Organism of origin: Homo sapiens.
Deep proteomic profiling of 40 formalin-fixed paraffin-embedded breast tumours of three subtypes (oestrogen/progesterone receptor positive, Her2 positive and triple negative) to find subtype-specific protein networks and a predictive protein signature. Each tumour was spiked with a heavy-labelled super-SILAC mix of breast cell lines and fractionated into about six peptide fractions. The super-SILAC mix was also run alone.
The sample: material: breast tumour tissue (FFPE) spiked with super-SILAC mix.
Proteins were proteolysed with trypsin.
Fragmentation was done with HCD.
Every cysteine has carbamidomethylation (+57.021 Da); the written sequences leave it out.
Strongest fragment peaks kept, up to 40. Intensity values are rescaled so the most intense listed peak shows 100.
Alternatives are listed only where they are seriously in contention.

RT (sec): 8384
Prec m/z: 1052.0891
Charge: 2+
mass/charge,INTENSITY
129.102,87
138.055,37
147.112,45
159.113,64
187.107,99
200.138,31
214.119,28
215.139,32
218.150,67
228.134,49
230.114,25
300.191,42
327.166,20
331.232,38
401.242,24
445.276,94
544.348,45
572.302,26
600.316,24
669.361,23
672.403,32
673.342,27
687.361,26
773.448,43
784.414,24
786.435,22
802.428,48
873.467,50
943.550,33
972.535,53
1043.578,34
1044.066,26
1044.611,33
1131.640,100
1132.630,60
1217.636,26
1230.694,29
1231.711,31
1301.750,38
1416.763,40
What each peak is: 129.102 = y1-H2O, 147.112 = y1, 159.113 = a2, 187.107 = b2, 200.138 = y2-H2O, 214.119 = internal-VN, 215.139 = internal-LT, 218.150 = y2, 228.134 = internal-NL, 230.114 = internal-TGA, 300.191 = b3, 331.232 = y3, 401.242 = b4, 445.276 = y4, 544.348 = y5, 572.302 = b12-NH3 2+, 600.316 = b13-H2O 2+, 672.403 = y7, 773.448 = y8, 784.414 = b8-H2O, 802.428 = b8, 873.467 = b9, 943.550 = y10, 972.535 = b10, 1043.578 = precursor-NH3 2+, 1044.611 = y11, 1131.640 = y12, 1217.636 = b13, 1230.694 = y13, 1301.750 = y14, 1416.763 = y15
Assignment: SVLTGTKDAVSTGLTGAVNLAK (prob. 99%)
PTMs: none | Monoisotopic mass: 2102.1583 Da | Mass error: +2.5 ppm | Share of listed intensity explained: 84% | Source protein: Perilipin-4 (PLIN4, Q96Q06) | Location: 889-910 | Organism: Homo sapiens | Residues the ladder does not order: S1-V2, G5-K7, G16-A17